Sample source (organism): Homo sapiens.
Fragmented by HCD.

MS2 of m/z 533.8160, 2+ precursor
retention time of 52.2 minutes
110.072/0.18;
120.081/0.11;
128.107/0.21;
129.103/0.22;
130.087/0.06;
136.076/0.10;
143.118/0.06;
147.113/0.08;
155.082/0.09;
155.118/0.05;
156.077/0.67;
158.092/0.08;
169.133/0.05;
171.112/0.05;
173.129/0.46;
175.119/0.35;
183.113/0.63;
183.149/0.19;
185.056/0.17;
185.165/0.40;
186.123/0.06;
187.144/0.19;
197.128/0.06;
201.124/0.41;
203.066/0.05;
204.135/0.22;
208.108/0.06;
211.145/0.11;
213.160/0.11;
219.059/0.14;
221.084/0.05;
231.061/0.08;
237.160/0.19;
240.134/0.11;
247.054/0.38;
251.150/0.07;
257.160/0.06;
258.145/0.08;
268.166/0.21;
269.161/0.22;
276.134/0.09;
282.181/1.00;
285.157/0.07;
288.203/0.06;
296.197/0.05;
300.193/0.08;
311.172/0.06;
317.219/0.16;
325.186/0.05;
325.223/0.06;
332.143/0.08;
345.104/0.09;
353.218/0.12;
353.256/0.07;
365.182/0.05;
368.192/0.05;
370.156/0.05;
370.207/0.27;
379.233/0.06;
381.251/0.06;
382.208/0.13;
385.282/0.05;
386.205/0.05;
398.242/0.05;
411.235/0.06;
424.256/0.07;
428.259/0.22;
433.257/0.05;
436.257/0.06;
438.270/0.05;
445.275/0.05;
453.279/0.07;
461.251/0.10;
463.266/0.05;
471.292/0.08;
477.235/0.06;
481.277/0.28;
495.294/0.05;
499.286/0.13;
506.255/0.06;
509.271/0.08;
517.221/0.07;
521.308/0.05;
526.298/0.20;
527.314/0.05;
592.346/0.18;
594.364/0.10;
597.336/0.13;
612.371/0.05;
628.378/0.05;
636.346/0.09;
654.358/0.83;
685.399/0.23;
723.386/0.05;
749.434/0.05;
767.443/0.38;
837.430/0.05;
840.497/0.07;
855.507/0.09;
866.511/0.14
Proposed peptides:
1. VTVIGAGVTLH | 99%
Modified residues: none
Chemical formula: C48H83N13O14
Calculated monoisotopic mass: 1065.6182 Da
Bond coverage: 8 of 10
Observed mass: 1065.617 Da
Residues the ladder does not order: V1-T2, G7-V8
Identified fragments: Imm-H (110.07), internal-IG-CO (143.12), y1 (156.08), internal-IG (171.11), a2 (173.13), b2-H2O (183.11), internal-VI-CO (185.17), b2 (201.12), internal-VI (213.16), internal-GVT-H2O (240.13), y2-H2O (251.15), internal-GVT (258.15), y2 (269.16), b3-H2O (282.18), internal-GAGV (285.16), b3 (300.19), y3 (370.21), y5 (526.30), y6 (597.34), y7-H2O (636.35), y7 (654.36), y8-H2O (749.43), y8 (767.44), y9 (866.51)